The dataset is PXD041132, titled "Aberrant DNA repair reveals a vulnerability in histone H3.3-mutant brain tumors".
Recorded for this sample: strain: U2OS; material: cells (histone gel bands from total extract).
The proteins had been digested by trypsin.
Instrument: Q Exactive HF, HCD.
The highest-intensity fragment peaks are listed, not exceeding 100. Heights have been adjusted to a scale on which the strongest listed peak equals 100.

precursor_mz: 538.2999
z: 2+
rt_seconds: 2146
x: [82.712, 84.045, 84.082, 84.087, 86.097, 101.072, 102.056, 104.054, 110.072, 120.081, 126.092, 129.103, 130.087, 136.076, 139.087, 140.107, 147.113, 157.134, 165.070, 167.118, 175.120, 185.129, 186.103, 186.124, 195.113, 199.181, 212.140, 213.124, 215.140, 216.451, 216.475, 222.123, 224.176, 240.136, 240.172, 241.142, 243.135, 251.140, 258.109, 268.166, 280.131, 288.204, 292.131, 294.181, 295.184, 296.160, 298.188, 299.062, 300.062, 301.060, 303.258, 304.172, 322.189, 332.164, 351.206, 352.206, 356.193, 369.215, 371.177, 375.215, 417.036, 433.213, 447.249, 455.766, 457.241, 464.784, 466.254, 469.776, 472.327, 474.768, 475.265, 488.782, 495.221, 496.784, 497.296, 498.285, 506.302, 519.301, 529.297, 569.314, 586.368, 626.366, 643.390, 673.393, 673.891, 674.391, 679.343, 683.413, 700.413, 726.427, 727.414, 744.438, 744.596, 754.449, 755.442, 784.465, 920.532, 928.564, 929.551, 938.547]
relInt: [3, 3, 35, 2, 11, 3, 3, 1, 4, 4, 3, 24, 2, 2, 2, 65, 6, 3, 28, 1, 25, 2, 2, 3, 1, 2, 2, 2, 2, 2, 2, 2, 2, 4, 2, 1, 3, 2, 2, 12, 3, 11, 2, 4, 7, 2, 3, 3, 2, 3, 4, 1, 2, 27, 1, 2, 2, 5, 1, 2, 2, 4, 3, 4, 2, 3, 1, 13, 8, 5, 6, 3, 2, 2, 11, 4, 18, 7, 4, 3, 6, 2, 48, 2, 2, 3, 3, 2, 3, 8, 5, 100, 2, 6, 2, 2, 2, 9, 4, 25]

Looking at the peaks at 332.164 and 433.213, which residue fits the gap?
Spacing 101.049 -> threonine (T), residue mass 101.048.

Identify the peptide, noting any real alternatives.
M[+15.9949]K[+56.0262]TGNK[+56.0262]IR
Est. probability: 90%

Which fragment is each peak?
86.10 (L/I immonium); 104.05 (M immonium); 175.12 (y1); 268.17 (b2-CH4SO); 288.20 (y2); 304.17 (a2); 332.16 (b2); 356.19 (internal-GNK[+56.0262]); 369.22 (b3-CH4SO); 433.21 (b3); 457.24 (internal-K[+56.0262]TGN); 464.78 (y7++); 472.33 (y3); 506.30 (parent-CH4SO++); 529.30 (parent-H2O++); 586.37 (y4); 626.37 (y5-NH3); 643.39 (y5); 726.43 (y6-H2O); 727.41 (y6-NH3); 744.44 (y6); 928.56 (y7)

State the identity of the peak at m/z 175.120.
Peak at m/z 175.120, assigned y1: the last residue (R), charge 1+.